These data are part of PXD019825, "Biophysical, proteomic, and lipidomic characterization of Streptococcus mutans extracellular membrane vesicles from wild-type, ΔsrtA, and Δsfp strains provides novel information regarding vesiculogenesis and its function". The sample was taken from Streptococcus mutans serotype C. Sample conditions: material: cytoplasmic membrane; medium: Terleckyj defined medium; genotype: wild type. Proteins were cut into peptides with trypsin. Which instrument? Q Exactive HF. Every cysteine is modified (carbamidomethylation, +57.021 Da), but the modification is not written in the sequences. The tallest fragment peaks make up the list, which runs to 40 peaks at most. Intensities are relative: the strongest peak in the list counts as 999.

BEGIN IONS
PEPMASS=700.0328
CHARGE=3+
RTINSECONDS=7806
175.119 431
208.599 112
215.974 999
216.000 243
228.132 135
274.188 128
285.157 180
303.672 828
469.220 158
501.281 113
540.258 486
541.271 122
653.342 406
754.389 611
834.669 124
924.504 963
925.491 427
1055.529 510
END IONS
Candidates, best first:
* VGQMIGSSGILMGLTLAMYR 90%
PTMs: none; Error: -0.9 ppm; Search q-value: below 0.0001
Interpreted peaks: 924.504 -> y8; 754.389 -> y6; 1055.529 -> y9; 540.258 -> y4; 175.119 -> y1; 653.342 -> y5; 285.157 -> b3; 469.220 -> y3